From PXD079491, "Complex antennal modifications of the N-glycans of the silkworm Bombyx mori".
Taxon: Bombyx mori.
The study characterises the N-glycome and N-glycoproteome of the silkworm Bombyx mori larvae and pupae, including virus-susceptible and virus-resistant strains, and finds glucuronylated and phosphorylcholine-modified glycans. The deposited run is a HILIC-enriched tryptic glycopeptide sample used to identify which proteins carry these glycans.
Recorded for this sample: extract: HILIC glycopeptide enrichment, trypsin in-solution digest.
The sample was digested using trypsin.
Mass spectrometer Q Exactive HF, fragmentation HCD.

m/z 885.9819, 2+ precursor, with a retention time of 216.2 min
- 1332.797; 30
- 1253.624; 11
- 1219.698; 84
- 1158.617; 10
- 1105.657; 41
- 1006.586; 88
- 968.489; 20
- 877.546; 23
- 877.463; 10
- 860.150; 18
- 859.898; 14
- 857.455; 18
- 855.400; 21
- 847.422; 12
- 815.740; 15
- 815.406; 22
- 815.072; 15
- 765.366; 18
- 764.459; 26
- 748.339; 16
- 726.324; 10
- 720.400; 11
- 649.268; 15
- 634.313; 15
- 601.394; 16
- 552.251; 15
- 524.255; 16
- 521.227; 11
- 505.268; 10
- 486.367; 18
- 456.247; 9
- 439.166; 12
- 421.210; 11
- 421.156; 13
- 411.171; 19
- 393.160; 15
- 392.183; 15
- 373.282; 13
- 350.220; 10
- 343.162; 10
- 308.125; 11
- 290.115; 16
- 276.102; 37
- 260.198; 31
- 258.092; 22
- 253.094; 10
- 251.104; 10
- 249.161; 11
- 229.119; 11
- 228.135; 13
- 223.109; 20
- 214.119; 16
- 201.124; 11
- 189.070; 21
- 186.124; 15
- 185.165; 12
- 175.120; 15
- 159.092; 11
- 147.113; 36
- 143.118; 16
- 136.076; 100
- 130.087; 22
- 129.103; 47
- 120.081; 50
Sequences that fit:
1. MGSYLNVELYDLILK: almost certain, 99%
PTMs: none
Theoretical neutral mass: 1769.9274 Da
Error: +12.4 ppm
Matched intensity: 71%
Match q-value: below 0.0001
Source protein: S-formylglutathione hydrolase (A0A8R2AJN6)
Location: 123-137
Species: Bombyx mori
Residues the ladder does not order: M1-G2
Peaks accounted for: imm Y at 136.076; y8 at 1006.586; y10 at 1219.698; y1-H2O at 129.103; y9 at 1105.657; b3 at 276.102; y1 at 147.113; y2 at 260.198; y6 at 764.459; y7 at 877.546; b3-H2O at 258.092; y1-NH3 at 130.087; b2 at 189.070; internal SY-CO at 223.109; a4 at 411.171; y4 at 486.367; b7 at 765.366; a5 at 524.255; y5 at 601.394; internal GSY-H2O at 290.115; internal NV at 214.119; b7-NH3 at 748.339; b6-NH3 at 649.268; b5 at 552.251; internal NV-CO at 186.124; internal LYD at 392.183; y3 at 373.282; b4-H2O at 421.156; internal LN at 228.135; b4 at 439.166; internal GSYL at 421.210; internal ELYD at 521.227; internal VE-CO at 201.124; internal VE at 229.119; internal GSY at 308.125; internal SY at 251.104; precursor-NH3^2+ at 877.463; internal NVE at 343.162; internal VELY at 505.268; internal LNVE at 456.247